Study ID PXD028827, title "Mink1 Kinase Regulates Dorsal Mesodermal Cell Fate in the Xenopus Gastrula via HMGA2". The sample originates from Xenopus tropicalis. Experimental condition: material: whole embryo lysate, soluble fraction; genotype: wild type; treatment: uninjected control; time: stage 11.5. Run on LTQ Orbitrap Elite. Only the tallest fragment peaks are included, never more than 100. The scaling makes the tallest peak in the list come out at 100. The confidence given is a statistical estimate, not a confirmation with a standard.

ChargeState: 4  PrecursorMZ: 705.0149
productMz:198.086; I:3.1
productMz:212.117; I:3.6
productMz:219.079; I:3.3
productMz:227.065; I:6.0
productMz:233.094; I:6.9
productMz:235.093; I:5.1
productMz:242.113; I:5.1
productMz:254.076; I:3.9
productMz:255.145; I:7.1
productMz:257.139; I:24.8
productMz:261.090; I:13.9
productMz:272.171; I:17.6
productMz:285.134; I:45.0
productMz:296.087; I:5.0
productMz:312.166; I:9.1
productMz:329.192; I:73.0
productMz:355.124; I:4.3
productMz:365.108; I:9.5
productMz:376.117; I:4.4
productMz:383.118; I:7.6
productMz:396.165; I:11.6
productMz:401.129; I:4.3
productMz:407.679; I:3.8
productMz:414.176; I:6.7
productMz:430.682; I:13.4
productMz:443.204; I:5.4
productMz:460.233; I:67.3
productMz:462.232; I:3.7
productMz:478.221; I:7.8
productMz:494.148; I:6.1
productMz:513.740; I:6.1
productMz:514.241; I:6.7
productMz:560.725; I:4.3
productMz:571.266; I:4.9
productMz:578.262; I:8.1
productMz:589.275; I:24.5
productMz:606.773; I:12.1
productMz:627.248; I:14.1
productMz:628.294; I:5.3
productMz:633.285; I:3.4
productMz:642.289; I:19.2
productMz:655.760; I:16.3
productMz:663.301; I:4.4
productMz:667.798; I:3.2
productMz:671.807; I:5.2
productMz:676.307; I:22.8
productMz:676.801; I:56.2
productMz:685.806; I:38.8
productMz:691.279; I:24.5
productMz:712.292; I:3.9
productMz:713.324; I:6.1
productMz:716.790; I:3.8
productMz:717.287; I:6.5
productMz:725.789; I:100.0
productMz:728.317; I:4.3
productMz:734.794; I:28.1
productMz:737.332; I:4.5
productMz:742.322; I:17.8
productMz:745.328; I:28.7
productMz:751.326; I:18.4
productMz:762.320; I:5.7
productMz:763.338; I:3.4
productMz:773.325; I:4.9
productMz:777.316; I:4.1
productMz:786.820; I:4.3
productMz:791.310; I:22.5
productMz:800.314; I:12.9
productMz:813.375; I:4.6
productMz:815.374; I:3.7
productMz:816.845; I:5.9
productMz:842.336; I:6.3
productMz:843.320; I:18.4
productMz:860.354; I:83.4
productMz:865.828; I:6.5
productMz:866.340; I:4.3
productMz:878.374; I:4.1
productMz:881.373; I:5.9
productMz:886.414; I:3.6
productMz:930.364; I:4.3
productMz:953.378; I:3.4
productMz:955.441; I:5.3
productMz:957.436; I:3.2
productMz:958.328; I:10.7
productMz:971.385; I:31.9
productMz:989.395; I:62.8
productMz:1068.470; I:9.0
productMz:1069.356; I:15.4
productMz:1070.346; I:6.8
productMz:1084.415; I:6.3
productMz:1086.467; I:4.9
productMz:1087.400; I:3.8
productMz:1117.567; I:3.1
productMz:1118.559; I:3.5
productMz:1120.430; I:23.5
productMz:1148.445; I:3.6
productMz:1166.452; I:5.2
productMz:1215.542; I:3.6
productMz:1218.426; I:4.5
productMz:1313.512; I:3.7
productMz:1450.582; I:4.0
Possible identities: {"HFESTGRAS(ph)AEGASMMEDS(ph)SEMGPR": "85%", "HFES(ph)TGRASAEGASMMEDS(ph)SEMGPR": "10%"}
Too few site-determining ions to place the modification firmly.
Chemical formula: C105H167N33O48P2S3
Error: +0.9 ppm
Bond coverage: 16 of 24
Stretches of unproven order: H1-F2, S4-R7, S9-E11, D18-S19, P24-R25
Ions assigned under the best match: 219.079 is internal SM, 233.094 is internal ME-CO, 255.145 is y2-NH3, 257.139 is a2, 261.090 is internal ME, 272.171 is y2, 285.134 is b2, 312.166 is y3-NH3, 329.192 is y3, 376.117 is internal MED, 396.165 is b3-H2O, 414.176 is b3, 430.682 is y8-H3PO4²⁺, 443.204 is y4-NH3, 460.233 is y4, 478.221 is b9-H3PO4²⁺, 513.740 is b10-H3PO4²⁺, 514.241 is b10-H3PO4²⁺ 13C, 560.725 is y10-H3PO4²⁺, 571.266 is y5-H2O, 578.262 is b11-H3PO4²⁺, 589.275 is y5, 606.773 is b12-H3PO4²⁺, 627.248 is b11²⁺, 642.289 is b13-H3PO4²⁺, 655.760 is b12²⁺, 676.307 is y6, 685.806 is b14-H3PO4²⁺, 691.279 is b13²⁺, 725.789 is b14-H2O²⁺, 734.794 is b14²⁺, 745.328 is y7-H3PO4, 751.326 is b15-H3PO4²⁺, 791.310 is b15-H2O²⁺, 800.314 is b15²⁺, 815.374 is b7, 816.845 is b16-H3PO4²⁺, 860.354 is y8-H3PO4, 865.828 is b16²⁺, 866.340 is b16²⁺ 13C, 881.373 is b17-H3PO4²⁺, 886.414 is b8, 930.364 is b17²⁺, 955.441 is b9-H3PO4, 958.328 is y8, 989.395 is y9-H3PO4, 1069.356 is y9-H2O, 1070.346 is y9-NH3, 1120.430 is y10-H3PO4, 1450.582 is b14-H2O